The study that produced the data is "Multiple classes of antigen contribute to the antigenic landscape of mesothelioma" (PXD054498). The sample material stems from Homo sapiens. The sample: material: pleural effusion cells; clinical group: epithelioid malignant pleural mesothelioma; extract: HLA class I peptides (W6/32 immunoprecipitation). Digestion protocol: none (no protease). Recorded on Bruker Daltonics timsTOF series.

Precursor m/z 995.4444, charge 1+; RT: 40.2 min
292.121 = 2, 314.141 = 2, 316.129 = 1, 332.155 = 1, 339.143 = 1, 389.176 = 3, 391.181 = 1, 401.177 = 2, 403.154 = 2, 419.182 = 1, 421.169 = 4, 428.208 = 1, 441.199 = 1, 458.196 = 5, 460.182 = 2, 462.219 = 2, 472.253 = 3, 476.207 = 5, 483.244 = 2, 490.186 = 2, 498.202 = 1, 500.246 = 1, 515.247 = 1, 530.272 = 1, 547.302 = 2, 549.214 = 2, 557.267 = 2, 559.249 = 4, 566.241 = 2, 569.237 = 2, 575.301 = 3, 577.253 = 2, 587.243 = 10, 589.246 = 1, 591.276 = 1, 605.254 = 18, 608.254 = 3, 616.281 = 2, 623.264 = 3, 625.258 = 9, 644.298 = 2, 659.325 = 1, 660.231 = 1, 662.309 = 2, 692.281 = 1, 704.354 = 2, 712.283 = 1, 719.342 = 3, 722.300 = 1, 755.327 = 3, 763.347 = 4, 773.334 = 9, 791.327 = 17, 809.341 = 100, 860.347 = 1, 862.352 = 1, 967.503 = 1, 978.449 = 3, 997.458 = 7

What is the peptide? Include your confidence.
SVPSFGSEW
Confidence: 99%
Runners-up: none

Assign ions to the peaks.
316.129	y2-H2O
332.155	internal PSF
389.176	internal PSFG
403.154	y3-H2O
421.169	y3
460.182	y4-H2O
476.207	internal PSFGS
500.246	b5-H2O
557.267	b6-H2O
605.254	internal PSFGSE
625.258	y5
644.298	b7-H2O
662.309	b7
712.283	y6
773.334	b8-H2O
809.341	y7

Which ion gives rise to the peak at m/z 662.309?
Assignment for m/z 662.309: b7, i.e. the first 7 residues (SVPSFGS), charge 1+.

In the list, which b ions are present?
b7.

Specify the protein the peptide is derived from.
Plasma alpha-L-fucosidase (FUCA2, Q9BTY2), residues 65 to 73.